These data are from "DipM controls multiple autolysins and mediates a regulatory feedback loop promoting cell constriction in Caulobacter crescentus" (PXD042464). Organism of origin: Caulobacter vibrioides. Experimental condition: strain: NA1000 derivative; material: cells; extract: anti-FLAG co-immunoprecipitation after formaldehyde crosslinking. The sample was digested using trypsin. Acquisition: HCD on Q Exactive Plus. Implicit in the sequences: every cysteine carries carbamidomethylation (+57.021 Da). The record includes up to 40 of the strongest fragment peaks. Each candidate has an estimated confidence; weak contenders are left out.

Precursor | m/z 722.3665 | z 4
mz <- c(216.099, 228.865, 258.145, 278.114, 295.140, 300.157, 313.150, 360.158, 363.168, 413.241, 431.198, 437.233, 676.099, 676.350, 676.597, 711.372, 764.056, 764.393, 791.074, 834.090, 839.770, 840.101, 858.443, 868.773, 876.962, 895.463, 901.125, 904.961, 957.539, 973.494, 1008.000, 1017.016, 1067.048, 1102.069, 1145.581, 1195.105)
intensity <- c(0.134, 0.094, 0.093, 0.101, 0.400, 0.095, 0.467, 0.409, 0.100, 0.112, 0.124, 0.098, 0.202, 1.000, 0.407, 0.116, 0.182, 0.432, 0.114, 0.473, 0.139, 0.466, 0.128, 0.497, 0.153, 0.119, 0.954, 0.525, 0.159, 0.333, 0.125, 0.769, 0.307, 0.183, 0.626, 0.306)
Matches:
- GQPSQVSAVSHGSSTTRFDGINVINTAR (0.90)
PTMs: none
Bonds covered: 11 of 27
Protein's organism: Caulobacter vibrioides
Stretches of unproven order: G1-Q2, G12-D19, G20-R28
Fragment matches:
mz,ion
216.099,int SQ
258.145,int VSA
295.140,int QPS-H2O
313.150,int QPS
676.099,y26++++
711.372,y20+++
764.056,y22+++
764.393,y22+++ iso1
839.770,y24+++
868.773,y25+++
901.125,y26+++
904.961,y17++
957.539,y9
973.494,y18++
1008.000,y19-H2O++
1017.016,y19++
1102.069,y21++
1145.581,y22++
1195.105,y23++